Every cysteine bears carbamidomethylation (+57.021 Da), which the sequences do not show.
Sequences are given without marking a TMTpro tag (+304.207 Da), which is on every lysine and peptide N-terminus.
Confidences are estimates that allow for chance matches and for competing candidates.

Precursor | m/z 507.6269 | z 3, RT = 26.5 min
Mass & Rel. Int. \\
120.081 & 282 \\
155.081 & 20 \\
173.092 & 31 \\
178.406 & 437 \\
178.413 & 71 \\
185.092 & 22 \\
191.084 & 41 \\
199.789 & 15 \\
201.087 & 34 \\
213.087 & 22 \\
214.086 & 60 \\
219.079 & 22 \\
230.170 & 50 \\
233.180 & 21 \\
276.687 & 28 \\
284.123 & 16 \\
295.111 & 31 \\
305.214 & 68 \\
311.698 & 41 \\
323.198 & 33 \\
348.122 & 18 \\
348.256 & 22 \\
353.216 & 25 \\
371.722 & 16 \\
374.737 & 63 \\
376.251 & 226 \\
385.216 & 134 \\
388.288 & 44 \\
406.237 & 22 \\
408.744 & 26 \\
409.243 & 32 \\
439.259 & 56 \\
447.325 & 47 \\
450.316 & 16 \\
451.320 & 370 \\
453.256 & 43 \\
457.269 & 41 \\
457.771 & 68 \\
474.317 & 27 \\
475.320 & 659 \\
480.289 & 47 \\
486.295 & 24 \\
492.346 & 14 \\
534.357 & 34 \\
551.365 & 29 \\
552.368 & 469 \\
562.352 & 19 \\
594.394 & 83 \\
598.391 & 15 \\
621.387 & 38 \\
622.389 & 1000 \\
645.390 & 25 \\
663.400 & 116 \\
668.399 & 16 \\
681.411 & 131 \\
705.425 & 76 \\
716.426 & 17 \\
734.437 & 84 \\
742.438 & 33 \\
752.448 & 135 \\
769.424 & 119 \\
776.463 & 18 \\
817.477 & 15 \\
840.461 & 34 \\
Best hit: AVFM[+15.9949]AETK
P(correct): 99%
Other candidates: nothing close
Modifications: oxidation on M4; Monoisotopic mass: 1519.8565 Da; Error: +1.5 ppm; Explained intensity: 71%; Bond coverage: 7 of 7; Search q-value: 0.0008; Measured neutral mass: 1519.859 Da
Explained peaks:
451.320 → y1 +K
552.368 → y2 +T
276.687 → y2++
681.411 → y3 +E
752.448 → y4 +A
376.251 → b1 +A
475.320 → b2 +V
622.389 → b3 +F
769.424 → b4 +M[+15.9949]
840.461 → b5 +A
534.357 → y2-H2O
663.400 → y3-H2O
734.437 → y4-H2O
705.425 → b4-CH4SO
776.463 → b5-CH4SO
348.256 → a1
447.325 → a2
594.394 → a3
486.295 → parent-CH4SO+++
173.092 → int AE-CO
191.084 → int M[+15.9949]A-CO
201.087 → int AE
219.079 → int M[+15.9949]A
295.111 → int FM[+15.9949]
348.122 → int M[+15.9949]AE
120.081 → immonium F
305.214 → tag ion

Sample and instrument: This one is from Homo sapiens. Digest: trypsin. Recorded with HCD fragmentation (instrument: Orbitrap Fusion Lumos).